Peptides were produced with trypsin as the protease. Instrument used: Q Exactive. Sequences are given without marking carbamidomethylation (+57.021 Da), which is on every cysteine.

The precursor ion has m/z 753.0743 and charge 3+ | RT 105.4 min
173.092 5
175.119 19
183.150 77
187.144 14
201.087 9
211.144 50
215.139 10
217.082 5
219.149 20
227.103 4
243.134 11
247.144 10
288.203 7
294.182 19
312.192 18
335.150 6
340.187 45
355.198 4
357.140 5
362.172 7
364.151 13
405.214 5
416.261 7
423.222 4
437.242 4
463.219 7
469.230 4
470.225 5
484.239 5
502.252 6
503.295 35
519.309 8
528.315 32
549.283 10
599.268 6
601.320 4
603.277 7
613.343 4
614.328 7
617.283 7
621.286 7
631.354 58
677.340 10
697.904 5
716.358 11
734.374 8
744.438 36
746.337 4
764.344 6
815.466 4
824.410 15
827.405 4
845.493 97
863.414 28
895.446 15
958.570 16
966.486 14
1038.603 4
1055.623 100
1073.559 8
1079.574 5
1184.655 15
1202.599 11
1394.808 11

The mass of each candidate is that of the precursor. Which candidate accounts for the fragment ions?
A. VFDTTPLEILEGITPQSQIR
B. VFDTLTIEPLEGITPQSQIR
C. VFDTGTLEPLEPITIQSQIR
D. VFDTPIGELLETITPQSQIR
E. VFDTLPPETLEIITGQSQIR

C, peptide VFDTGTLEPLEPITIQSQIR. Per candidate, the matched b and y ions number 9 for A, 10 for B, 22 for C, 9 for D and 9 for E.

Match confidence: 99%
Peak annotations:
175.119: y1+ +R
288.203: y2+ +I
416.261: y3+ +Q
503.295: y4+ +S
631.354: y5+ +Q
744.438: y6+ +I
845.493: y7+ +T
958.570: y8+ +I
1055.623: y9+ +P
528.315: y9++
1184.655: y10+ +E
1394.808: y12+ +PL
697.904: y12++
1079.574: y19++
247.144: b2+ +VF
362.172: b3+ +D
463.219: b4+ +T
621.286: b6+ +GT
734.374: b7+ +L
863.414: b8+ +E
1073.559: b10+ +PL
1202.599: b11+ +E
613.343: y5-H2O+
614.328: y5-NH3+
1038.603: y9-NH3+
519.309: y9-H2O++
603.277: b6-H2O+
716.358: b7-H2O+
219.149: a2+
183.150: PL-CO internal
187.144: TL-CO internal
211.144: PL internal
215.139: TL internal
217.082: DT internal
227.103: EP internal
243.134: LE internal
294.182: PIT-H2O internal
312.192: PIT internal
340.187: LEP internal
364.151: FDT internal
437.242: PLEP internal
469.230: EPLE internal